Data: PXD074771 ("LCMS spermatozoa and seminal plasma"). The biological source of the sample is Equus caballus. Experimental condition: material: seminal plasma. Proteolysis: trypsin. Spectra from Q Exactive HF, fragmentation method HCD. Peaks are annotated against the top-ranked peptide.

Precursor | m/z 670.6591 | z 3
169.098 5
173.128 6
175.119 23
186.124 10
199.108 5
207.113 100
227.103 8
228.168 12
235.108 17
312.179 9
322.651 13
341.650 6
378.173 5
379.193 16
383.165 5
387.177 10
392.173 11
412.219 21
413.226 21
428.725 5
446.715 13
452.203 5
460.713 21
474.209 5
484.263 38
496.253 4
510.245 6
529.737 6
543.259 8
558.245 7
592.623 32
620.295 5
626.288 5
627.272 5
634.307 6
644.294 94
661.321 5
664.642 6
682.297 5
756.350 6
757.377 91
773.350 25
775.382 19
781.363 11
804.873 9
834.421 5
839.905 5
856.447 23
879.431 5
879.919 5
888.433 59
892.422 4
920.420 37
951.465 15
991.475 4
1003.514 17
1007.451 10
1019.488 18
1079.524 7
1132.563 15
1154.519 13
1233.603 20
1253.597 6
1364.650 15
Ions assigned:
175.119  y1
312.179  y2
413.226  y3
484.263  y4
644.294  y5
322.651  y5++
757.377  y6
379.193  y6++
856.447  y7
428.725  y7++
1003.514  y8
1132.563  y9
1233.603  y10
1364.650  y11
775.382  y12++
839.905  y13++
888.433  y14++
592.623  y14+++
235.108  b2
1007.451  b8
1154.519  b9
1253.597  b10
626.288  y5-H2O
627.272  y5-NH3
879.431  y14-H2O++
879.919  y14-NH3++
199.108  int(PE-CO)
227.103  int(PE)
412.219  int(PEK[Carbamidomethyl])
543.259  int(PEK[Carbamidomethyl]M)
773.350  int(PEK[Carbamidomethyl]MTE)
Peptide candidates: {"AYPEK[Carbamidomethyl]MTEFVLC[Carbamidomethyl]ATHR": "90%"}
Molecular formula: C88H136N24O26S2
Matched intensity: 63%
Backbone bonds with an ion: 14 of 15
Taxon: Equus caballus
Neutral mass: 2008.955 Da